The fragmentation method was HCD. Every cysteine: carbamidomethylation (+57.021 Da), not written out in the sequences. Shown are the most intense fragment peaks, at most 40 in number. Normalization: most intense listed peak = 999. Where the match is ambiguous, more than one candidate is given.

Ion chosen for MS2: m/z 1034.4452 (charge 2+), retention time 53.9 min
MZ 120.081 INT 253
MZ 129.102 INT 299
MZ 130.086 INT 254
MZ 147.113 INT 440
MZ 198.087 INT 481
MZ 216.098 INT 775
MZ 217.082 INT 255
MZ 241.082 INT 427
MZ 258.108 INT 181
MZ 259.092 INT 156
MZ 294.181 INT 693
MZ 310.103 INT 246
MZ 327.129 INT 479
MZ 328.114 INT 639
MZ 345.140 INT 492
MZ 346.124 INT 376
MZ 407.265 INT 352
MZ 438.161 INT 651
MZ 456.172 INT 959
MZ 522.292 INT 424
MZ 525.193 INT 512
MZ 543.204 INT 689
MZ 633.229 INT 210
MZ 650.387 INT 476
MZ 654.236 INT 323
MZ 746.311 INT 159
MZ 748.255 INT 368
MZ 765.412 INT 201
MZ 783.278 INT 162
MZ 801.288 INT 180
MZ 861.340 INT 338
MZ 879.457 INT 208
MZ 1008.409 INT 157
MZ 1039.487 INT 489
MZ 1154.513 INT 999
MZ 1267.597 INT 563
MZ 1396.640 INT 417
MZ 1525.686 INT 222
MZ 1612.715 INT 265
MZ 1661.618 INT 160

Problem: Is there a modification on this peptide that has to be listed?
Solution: Yes, it carries cyclisation to pyroglutamate on the N-terminus.

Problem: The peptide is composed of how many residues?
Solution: A total of 17 residues.

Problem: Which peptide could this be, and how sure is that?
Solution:
* (-17.03)-QESQSEEIDCNDKDLFK	99%

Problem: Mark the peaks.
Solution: 1154.51 -> y9, 456.17 -> b4, 216.10 -> int. SQ, 294.18 -> y2, 543.20 -> b5, 438.16 -> b4-H2O, 328.11 -> b3, 1267.60 -> y10, 525.19 -> b5-H2O, 345.14 -> int. ESQ, 1039.49 -> y8, 198.09 -> int. SQ-H2O, 327.13 -> int. ESQ-H2O, 650.39 -> y5, 147.11 -> y1, 241.08 -> b2, 522.29 -> y4, 1396.64 -> y11, 346.12 -> int. SEE, 407.27 -> y3, 654.24 -> b6-H2O, 129.10 -> y1-H2O, 1612.72 -> y13, 217.08 -> int. ES, 130.09 -> y1-NH3, 120.08 -> immonium F, 310.10 -> b3-H2O, 1525.69 -> y12, 879.46 -> y7, 765.41 -> y6, 801.29 -> b7, 783.28 -> b7-H2O, 1661.62 -> b14, 259.09 -> int. EE

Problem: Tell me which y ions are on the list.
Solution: y1, y2, y3, y4, y5, y6, y7, y8, y9, y10, y11, y12 and y13.

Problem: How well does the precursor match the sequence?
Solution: A theoretical m/z of 1034.4442 puts the error at +1.0 ppm.